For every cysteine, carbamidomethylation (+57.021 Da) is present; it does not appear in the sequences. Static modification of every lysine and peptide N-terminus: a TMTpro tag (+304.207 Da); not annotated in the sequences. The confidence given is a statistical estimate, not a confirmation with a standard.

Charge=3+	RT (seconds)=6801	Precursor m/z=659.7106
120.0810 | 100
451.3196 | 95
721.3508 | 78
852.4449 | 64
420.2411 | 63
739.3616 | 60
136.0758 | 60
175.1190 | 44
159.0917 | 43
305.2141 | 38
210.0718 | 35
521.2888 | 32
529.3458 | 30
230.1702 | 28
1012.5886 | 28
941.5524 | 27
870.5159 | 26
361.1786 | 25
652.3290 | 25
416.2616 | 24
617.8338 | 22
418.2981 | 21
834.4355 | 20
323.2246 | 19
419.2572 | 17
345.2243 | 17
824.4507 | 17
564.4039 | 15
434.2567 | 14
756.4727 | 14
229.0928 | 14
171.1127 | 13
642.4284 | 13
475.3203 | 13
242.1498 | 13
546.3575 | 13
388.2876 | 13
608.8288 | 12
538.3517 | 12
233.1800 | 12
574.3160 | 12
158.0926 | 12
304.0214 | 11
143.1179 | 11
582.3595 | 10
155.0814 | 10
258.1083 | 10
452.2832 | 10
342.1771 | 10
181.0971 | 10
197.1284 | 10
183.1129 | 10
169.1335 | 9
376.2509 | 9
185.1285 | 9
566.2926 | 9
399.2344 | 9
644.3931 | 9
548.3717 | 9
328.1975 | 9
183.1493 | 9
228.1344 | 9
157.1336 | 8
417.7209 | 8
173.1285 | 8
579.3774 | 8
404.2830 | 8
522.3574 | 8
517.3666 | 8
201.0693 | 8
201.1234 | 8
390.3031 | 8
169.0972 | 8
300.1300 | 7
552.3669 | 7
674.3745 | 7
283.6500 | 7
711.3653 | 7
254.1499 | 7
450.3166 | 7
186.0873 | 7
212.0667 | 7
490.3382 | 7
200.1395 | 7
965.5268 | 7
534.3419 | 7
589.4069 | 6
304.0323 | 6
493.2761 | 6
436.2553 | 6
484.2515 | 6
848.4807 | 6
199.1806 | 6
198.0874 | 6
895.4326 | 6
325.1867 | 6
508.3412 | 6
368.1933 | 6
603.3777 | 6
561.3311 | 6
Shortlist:
1) N[Deamidated]TMSLLAANNLLAGLR - high, 98%
Monoisotopic mass: 1976.1049 Da; Intensity explained: 41%; Bond coverage: 14 of 15; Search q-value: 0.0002; From protein: Glyoxylate reductase/hydroxypyruvate reductase (Grhpr, A0A8J8XIM5); Position in protein: 347-362
Fragment assignments: y1-NH3 (158.0926), y1 (175.1190), int LAG (242.1498), int ANN (300.1300), cleaved tag (305.2141), y3-NH3 (328.1975), int NNL (342.1771), y3 (345.2243), y4-NH3 (399.2344), y4 (416.2616), b1 (420.2411), b2 (521.2888), y5 (529.3458), y6 (642.4284), b3 (652.3290), a4 (711.3653), b4-H2O (721.3508), b4 (739.3616), y7 (756.4727), a5 (824.4507), b5-H2O (834.4355), b5 (852.4449), y8 (870.5159), y9 (941.5524), b6 (965.5268), y10 (1012.5886)

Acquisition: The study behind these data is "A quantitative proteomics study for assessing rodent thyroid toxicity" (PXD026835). The sample was obtained from Rattus norvegicus. Conditions of this sample: strain: Wistar (RjHan:WI), male; material: liver; fraction: 1. The protein sample was treated with trypsin for digestion. Instrument = Q Exactive HF; fragmentation = HCD.